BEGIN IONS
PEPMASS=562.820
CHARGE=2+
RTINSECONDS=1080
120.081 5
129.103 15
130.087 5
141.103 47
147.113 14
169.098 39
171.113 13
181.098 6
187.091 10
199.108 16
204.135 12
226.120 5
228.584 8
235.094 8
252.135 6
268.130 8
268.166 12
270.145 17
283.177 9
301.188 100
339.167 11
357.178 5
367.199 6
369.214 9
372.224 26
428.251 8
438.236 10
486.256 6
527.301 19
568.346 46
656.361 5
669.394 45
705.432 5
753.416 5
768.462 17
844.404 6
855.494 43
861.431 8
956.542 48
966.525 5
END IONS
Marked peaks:
mz,ion
129.103,y1-H2O
130.087,y1-NH3
141.103,a2
147.113,y1
169.098,b2
171.113,internal VA
181.098,internal PT-H2O
199.108,internal PT
204.135,y2
226.120,internal APG
252.135,b3-H2O
268.166,internal PVA
270.145,b3
283.177,y3-H2O
301.188,y3
339.167,b4-H2O
357.178,b4
369.214,internal TPVA
372.224,y4
428.251,y9++
438.236,b5-H2O
486.256,internal PTSVT
527.301,y11++
568.346,y6
669.394,y7
753.416,b8
768.462,y8
855.494,y9
956.542,y10
What it could be:
- APTSVTPVAPGK - 99%
Elemental formula: C50H85N13O16
Calculated monoisotopic mass: 1123.6237 Da
Explained intensity: 89%
Cleavages seen: 10 of 11
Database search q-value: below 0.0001
Organism: Homo sapiens
Order not fixed by the main ion series: P7-V8

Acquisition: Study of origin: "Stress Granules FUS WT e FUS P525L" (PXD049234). The sample was prepared from Homo sapiens. Recorded for this sample: material: stress granule immunoprecipitate; genotype: FUS P525L; treatment: anti-GFP pull-down (GFP-G3BP1); stress: sodium arsenite 0.5 mM. The enzyme used for digestion was trypsin. Instrument: Orbitrap Exploris 480 (fragmentation by HCD).